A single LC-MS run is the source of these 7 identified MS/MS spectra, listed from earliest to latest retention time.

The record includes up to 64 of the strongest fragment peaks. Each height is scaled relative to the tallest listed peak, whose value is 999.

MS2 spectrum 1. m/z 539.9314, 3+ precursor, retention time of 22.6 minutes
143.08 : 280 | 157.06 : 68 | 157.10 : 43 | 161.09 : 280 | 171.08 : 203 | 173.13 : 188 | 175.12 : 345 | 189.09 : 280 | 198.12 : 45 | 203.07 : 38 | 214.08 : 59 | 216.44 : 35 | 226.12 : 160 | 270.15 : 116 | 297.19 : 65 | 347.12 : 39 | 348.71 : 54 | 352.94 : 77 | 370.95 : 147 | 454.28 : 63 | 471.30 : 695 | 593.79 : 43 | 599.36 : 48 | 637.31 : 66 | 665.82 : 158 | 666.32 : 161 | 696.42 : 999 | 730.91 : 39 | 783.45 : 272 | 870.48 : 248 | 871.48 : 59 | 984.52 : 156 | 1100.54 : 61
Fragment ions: y(1) +R = 175.12; y(4) +PAK = 471.30; y(5) +Q = 599.36; y(6) +P = 696.42; y(6)++ = 348.71; y(7) +S = 783.45; y(8) +S = 870.48; y(9) +N = 984.52; y(11)++ +SD = 593.79; y(12)++ +S = 637.31; y(13)++ +G = 665.82; b(2) +ST = 189.09; y(4)-NH3 = 454.28; b(2)-H2O = 171.08; b(3)-H2O = 270.15; a(2) = 161.09; internal VG = 157.10; internal PQ-CO = 198.12; internal SD = 203.07; internal PQ = 226.12; internal PAK = 297.19; y(13)++ 13C = 666.32
Sequence: STVGSSDNSSPQPAKR
Reliability: 0.99
Competing matches: nothing close

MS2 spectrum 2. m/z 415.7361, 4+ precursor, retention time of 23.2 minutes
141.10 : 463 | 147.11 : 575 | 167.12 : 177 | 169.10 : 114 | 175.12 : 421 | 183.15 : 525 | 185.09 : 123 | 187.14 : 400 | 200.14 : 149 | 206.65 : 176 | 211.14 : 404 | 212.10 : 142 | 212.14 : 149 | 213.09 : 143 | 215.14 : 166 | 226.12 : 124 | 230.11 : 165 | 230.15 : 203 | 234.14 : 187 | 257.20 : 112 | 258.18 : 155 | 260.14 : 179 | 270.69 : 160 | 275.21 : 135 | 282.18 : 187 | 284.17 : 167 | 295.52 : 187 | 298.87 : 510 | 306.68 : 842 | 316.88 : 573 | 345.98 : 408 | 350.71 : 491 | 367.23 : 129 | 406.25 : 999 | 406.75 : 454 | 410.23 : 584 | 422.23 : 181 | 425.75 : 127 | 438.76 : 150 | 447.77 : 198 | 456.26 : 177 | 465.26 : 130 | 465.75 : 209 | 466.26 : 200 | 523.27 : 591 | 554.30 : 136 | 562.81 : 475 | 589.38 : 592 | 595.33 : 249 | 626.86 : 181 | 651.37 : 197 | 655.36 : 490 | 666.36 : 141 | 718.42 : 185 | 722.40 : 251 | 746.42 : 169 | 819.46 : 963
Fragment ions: y(1) +K = 147.11; y(2) +S = 234.14; y(4) +ST = 422.23; y(5) +T = 523.27; y(6) +K = 651.37; y(7) +A = 722.40; y(8) +P = 819.46; y(8)++ = 410.23; b(2) +TK = 230.15; b(6)++ = 306.68; y(9)-H2O++ = 465.26; y(9)-NH3++ = 465.75; b(2)-H2O = 212.14; internal PLA = 282.18
Sequence: TKPLATTQPAKTSTSK
Reliability: 0.99
Competing matches: nothing close

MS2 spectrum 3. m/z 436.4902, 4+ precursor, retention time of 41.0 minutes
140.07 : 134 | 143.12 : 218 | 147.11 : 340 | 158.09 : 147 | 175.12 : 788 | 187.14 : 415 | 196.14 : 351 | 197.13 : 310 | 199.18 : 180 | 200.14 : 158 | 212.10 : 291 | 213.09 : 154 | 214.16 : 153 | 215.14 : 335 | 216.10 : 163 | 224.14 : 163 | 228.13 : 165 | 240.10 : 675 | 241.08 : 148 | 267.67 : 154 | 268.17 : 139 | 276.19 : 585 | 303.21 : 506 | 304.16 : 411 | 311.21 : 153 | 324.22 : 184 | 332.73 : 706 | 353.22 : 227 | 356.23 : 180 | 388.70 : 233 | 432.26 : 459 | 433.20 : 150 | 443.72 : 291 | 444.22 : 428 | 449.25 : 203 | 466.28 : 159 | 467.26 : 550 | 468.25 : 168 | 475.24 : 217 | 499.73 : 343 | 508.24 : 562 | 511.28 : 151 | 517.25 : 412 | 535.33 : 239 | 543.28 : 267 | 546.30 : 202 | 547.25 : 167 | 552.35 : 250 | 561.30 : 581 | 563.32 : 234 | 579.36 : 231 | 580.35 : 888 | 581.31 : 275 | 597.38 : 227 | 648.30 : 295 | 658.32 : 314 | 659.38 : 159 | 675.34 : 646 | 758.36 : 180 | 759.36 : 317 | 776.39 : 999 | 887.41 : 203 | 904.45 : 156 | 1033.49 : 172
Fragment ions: y(1) +K = 147.11; y(2) +R = 303.21; y(3) +E = 432.26; y(4) +E = 561.30; y(5) +N = 675.34; y(6) +T = 776.39; y(6)++ = 388.70; y(7) +Q = 904.45; y(8) +E = 1033.49; y(8)++ = 517.25; b(5) = 597.38; y(4)-H2O = 543.28; y(5)-NH3 = 658.32; y(6)-NH3 = 759.36; y(7)-H2O++ = 443.72; y(7)-NH3++ = 444.22; y(8)-H2O++ = 508.24; b(2)-H2O = 224.14; b(3)-NH3 = 353.22; b(4)-H2O = 466.28; b(4)-NH3 = 467.26; b(5)-H2O = 579.36; b(5)-NH3 = 580.35; a(2) = 214.16; internal NL-CO = 200.14; internal TN = 216.10; internal NL = 228.13; internal IKN = 356.23
Sequence: QIKNLIEQTNEERK
Reliability: 0.99
Competing matches: nothing close

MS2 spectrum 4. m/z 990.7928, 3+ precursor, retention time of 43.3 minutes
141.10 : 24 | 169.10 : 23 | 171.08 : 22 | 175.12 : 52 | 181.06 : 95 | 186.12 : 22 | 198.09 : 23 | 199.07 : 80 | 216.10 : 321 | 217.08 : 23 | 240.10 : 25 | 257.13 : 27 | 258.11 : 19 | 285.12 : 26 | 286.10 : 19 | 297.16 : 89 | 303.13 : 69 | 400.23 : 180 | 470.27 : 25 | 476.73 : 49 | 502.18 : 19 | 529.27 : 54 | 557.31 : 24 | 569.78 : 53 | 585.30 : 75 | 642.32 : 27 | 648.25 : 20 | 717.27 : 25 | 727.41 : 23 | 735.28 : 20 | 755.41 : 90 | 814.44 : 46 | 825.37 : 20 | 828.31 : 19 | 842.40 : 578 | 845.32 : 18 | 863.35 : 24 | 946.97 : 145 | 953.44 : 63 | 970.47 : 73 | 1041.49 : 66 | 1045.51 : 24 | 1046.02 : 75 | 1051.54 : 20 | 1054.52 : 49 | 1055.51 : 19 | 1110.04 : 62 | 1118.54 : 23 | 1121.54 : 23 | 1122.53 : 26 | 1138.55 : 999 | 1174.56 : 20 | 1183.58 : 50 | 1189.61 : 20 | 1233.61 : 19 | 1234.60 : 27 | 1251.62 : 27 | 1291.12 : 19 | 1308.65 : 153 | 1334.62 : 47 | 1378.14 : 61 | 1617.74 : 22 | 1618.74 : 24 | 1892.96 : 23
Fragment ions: y(1) +R = 175.12; y(4) +GPA = 400.23; y(5) +E = 529.27; y(8) +PSE = 842.40; y(9) +Q = 970.47; y(10) +A = 1041.49; y(11) +P = 1138.55; y(11)++ = 569.78; y(12) +I = 1251.62; y(13) +G = 1308.65; y(20) = 1892.96; y(20)++ = 946.97; y(22)++ +QS = 1054.52; y(23)++ +Q = 1118.54; y(26)++ +DTE = 1291.12; y(27)++ +S = 1334.62; y(28)++ +S = 1378.14; b(2) +SQ = 216.10; b(3) +S = 303.13; b(7) = 735.28; b(8) +Q = 863.35; y(8)-NH3 = 825.37; y(9)-NH3 = 953.44; y(9)-H2O++ = 476.73; y(12)-NH3 = 1234.60; y(22)-H2O++ = 1045.51; y(22)-NH3++ = 1046.02; y(23)-NH3++ = 1110.04; y(24)-NH3++ = 1174.56; b(2)-H2O = 198.09; b(2)-NH3 = 199.07; b(3)-H2O = 285.12; b(3)-NH3 = 286.10; b(7)-H2O = 717.27; b(8)-H2O = 845.32; internal PA-CO = 141.10; internal PA = 169.10; internal GK = 186.12; internal DT = 217.08; internal EQ-H2O = 240.10; internal QQ = 257.13; internal EQ = 258.11; internal PAQ = 297.16
Sequence: SQSSDTEQQSPTSGGGKGIPAQPSEEGPAR
Reliability: 0.99
Competing matches: nothing close

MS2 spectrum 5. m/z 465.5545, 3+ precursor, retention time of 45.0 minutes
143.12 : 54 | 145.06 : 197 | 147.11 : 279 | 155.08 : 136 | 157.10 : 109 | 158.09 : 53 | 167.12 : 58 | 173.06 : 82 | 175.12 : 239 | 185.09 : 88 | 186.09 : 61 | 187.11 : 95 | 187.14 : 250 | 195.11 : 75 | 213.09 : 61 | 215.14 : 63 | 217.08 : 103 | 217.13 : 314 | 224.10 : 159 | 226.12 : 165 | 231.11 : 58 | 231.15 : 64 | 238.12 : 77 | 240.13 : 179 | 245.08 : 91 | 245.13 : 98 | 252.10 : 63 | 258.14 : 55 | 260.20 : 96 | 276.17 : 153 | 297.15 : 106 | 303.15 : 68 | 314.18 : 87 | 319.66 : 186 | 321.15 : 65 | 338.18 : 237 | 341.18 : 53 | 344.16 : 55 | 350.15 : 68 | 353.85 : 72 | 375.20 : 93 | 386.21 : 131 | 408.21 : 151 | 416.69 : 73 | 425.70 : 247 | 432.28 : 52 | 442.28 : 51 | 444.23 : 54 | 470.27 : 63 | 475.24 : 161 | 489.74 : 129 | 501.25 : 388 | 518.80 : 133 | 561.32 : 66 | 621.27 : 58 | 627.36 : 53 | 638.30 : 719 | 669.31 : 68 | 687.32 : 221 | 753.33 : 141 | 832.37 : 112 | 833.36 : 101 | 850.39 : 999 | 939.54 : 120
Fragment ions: y(2) +RY = 338.18; y(3) +Y = 501.25; y(4) +H = 638.30; y(4)++ = 319.66; y(5) +D = 753.33; y(6) +P = 850.39; y(6)++ = 425.70; y(7)++ +K = 489.74; y(9)+++ +PF = 408.21; b(2) +DG = 173.06; y(2)-NH3 = 321.15; y(6)-H2O = 832.37; y(6)-NH3 = 833.36; y(6)-H2O++ = 416.69; b(3)-H2O = 252.10; a(2) = 145.06; internal GP = 155.08; internal PD-CO = 185.09; internal PD = 213.09; internal PF-CO = 217.13; internal PF = 245.13; internal FK = 276.17; internal KPD = 341.18; internal PDH = 350.15; internal PFKP = 470.27; internal PDHYR = 669.31
Sequence: DGPFKPDHYRY
Reliability: 0.99
Competing matches: nothing close

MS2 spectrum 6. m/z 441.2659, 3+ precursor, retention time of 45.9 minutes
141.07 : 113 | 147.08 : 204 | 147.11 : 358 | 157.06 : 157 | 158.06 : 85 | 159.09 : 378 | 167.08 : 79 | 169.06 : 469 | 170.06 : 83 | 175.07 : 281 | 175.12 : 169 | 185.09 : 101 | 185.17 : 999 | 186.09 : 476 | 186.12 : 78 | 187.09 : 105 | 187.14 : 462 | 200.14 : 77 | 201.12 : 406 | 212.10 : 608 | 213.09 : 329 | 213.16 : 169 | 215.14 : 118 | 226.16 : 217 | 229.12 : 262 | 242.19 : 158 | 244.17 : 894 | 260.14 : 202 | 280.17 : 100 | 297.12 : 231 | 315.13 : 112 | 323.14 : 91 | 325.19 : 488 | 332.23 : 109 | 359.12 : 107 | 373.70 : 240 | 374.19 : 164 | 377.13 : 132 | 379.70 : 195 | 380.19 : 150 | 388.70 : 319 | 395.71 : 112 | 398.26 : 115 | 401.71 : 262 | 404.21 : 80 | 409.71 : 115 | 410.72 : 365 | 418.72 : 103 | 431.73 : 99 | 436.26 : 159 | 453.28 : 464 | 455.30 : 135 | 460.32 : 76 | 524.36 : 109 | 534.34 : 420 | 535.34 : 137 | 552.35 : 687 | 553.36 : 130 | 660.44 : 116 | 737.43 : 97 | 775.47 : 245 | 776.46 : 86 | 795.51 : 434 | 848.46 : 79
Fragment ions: y(1) +K = 147.11; y(2) +P = 244.17; y(7) = 795.51; y(7)++ = 398.26; b(2) +IV = 213.16; y(2)-H2O = 226.16; a(2) = 185.17
Sequence: IVEGQPNLKVPK
Reliability: 0.90
Competing matches: nothing close

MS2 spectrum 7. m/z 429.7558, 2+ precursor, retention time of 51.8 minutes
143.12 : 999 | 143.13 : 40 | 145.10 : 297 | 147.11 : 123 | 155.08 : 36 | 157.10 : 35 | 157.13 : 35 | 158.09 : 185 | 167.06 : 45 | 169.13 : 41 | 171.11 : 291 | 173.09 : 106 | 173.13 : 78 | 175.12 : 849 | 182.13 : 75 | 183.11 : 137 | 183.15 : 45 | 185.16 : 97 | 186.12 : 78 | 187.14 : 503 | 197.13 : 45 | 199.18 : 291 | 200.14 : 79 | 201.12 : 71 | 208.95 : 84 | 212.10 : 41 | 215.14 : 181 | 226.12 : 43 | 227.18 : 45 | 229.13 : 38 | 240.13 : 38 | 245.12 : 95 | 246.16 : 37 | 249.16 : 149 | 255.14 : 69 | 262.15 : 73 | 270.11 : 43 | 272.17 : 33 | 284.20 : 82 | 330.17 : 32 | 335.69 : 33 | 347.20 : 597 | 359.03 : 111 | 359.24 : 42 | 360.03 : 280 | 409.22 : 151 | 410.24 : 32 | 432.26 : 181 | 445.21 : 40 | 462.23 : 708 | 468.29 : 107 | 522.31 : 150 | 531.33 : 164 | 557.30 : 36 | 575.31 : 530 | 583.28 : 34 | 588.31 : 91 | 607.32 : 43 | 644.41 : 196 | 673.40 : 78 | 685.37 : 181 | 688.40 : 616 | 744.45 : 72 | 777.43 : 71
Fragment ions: y(1) +R = 175.12; y(2) +A = 246.16; y(3) +T = 347.20; y(4) +D = 462.23; y(5) +I = 575.31; y(6) +L = 688.40; b(2) +GI = 171.11; b(3) +L = 284.20; y(1)-NH3 = 158.09; y(2)-NH3 = 229.13; y(3)-NH3 = 330.17; y(4)-NH3 = 445.21; y(5)-H2O = 557.30; a(2) = 143.12; internal TA-CO = 145.10; internal TA-H2O = 155.08; internal TA = 173.09; internal IL-CO = 199.18; internal IL = 227.18
Sequence: GILIDTAR
Reliability: 0.99
Competing matches: nothing close

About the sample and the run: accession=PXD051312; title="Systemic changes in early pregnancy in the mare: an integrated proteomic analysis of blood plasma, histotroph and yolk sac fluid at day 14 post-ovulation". The sample analysed here came from Equus caballus. The protease used was trypsin. The technique used to fragment the peptides was HCD.